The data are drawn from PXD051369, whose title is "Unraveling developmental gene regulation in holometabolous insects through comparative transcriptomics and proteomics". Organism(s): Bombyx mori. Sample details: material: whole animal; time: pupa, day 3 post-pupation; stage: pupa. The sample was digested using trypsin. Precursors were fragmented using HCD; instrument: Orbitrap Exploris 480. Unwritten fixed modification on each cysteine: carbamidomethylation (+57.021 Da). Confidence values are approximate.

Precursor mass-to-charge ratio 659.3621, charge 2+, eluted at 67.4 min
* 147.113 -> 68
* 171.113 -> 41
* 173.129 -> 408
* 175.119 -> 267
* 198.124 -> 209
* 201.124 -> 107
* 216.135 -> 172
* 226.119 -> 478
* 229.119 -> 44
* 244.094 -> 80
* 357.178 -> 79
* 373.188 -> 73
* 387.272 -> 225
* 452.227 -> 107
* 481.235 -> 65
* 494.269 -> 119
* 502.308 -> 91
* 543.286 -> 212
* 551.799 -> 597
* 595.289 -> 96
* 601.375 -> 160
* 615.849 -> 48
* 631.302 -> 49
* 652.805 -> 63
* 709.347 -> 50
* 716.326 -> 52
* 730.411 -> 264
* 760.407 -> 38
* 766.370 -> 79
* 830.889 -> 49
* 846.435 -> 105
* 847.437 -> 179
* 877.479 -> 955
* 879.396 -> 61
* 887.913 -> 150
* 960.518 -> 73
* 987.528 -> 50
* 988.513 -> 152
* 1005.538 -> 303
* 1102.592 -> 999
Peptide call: SKPQFEVDLVR
Certainty: very high, 99%
Mods: none
Chemical formula: C59H96N16O18
Error: +0.6 ppm
Matched intensity: 72%
Bond coverage: 7 of 10
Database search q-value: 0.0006
Protein: Mitochondrial matrix protein p33 (692953, Q2F5P6)
Residues: 175-185
Observed mass: 1316.710 Da
Order taken from the database: E6-D8, L9-V10
Marked peaks:
y9 1102.592
y7 877.479
y9++ 551.799
internal PQ 226.119
y8 1005.538
y1 175.119
y6 730.411
y3 387.272
y9-NH3++ 543.286
b2-H2O 198.124
b2 216.135
y8-NH3 988.513
y8-H2O++ 494.269
internal EV-CO 201.124
internal PQF 373.188
internal PQFEVD 716.326
y8-H2O 987.528
y10++ 615.849
internal EV 229.119